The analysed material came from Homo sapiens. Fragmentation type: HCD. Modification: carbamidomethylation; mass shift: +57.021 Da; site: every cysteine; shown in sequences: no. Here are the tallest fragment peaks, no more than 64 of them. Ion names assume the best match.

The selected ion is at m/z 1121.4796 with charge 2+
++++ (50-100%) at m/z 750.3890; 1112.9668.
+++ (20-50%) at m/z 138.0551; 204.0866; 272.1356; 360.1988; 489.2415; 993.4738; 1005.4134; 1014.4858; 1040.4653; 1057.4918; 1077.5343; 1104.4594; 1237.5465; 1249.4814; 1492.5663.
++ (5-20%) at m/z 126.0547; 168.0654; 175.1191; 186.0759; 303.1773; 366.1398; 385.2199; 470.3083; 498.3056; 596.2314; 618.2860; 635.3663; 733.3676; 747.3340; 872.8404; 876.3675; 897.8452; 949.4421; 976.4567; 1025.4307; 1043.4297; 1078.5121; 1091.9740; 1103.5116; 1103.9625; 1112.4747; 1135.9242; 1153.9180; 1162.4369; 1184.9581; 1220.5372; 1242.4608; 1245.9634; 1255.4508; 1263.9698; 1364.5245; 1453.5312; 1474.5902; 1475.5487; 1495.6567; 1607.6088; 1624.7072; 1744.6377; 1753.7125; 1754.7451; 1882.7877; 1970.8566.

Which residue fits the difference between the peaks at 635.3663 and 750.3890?
Spacing 115.0227 -> aspartate (D), residue mass 115.0269.

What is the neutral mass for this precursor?
2240.945 Da, where the mass equals 2 times (m/z − 1.00728).

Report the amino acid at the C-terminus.
That is arginine (R).

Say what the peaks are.
y1 +R at 175.12 | y2 +Q at 303.18 | y3 +G at 360.20 | y4 +E at 489.24 | y5 +E at 618.29 | y6 +E at 747.33 | y7 +E at 876.37 | y8 +E at 1005.41 | y10 +ED at 1249.48 | y11 +D at 1364.52 | y12 +Q at 1492.57 | y13 +D at 1607.61 | y14 +H at 1744.64 | y14^2 at 872.84 | y17^2 +DLI at 1043.43 | b2 +RD at 272.14 | b3 +L at 385.22 | b4 +I at 498.31 | b5 +H at 635.37 | b6 +D at 750.39 | b8 +QD at 993.47 | b10 +ED at 1237.55 | b14 at 1753.71 | y12-NH3 at 1475.55 | b6-NH3 at 733.37 | b8-NH3 at 976.46 | b10-NH3 at 1220.54 | b17-H2O^2 at 1025.43 | a4 at 470.31 | prec-H2O^2 at 1112.47 | prec-NH3^2 at 1112.97

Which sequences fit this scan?
1. RDLIHDQDEDEEEEEGQR, 0.99